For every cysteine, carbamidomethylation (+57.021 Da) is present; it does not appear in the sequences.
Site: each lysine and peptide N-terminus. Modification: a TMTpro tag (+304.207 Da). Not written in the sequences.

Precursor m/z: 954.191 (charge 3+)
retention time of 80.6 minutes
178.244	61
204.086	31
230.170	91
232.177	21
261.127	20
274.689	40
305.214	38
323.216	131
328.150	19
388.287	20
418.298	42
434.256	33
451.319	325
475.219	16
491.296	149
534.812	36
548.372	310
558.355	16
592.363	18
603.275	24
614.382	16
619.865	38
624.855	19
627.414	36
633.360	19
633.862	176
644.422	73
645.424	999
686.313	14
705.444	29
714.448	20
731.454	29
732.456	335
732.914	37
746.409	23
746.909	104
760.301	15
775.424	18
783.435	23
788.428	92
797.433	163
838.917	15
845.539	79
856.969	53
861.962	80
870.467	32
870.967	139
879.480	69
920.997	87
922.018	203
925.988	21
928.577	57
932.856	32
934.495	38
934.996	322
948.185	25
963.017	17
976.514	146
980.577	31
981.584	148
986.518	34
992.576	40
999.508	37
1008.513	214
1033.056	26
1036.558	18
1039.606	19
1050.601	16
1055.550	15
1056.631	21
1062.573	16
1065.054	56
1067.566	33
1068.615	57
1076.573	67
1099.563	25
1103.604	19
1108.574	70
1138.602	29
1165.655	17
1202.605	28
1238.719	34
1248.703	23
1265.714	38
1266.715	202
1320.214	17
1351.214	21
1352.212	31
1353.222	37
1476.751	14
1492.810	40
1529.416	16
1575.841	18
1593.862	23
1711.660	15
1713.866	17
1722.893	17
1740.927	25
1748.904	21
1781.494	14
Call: EKDSPTPETFQM(+15.99)LSPPK, 99%
PTMs: oxidation on M12; Calculated monoisotopic mass: 2859.5510 Da; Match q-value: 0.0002; Order taken from the database: K2-D3, P5-T6, P7-E8
Peak labels:
645.424,y3
732.456,y4
451.319,y1
934.996,b11++
548.372,y2
1008.513,b12++
1266.715,b6
633.862,b6++
797.433,b9++
491.296,b3++
981.584,b3
870.967,b10++
323.216,y3++
746.909,b8++
788.428,b9-H2O++
861.962,b10-H2O++
845.539,y5
1108.574,b14++
928.577,y6-CH4SO
1068.615,b4
1065.054,b13++
992.576,y6
1492.810,b8
274.689,y2++
305.214,cleaved tag
999.508,b12-H2O++
627.414,y3-H2O
534.812,b4++
1238.719,a6
434.256,b1
932.856,parent-CH4SO+++
1099.563,b14-H2O++
948.185,parent-H2O+++
1740.927,b10
603.275,int PETFQ
1593.862,b9
1248.703,b6-H2O
1056.631,y7-CH4SO
925.988,b11-H2O++
714.448,y4-H2O
261.127,int M(+15.99)L
328.150,int TPE
1103.604,y7-NH3
624.855,b6-H2O++
1575.841,b9-H2O
475.219,int PETF
1050.601,b4-H2O

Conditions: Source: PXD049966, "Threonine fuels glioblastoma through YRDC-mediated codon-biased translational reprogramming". The sample was taken from Homo sapiens. Conditions of this sample: strain: GSC456; material: glioblastoma stem cells; health: glioblastoma; fraction: 04. The protease used was trypsin. Instrument and fragmentation method: Orbitrap Fusion Lumos, HCD.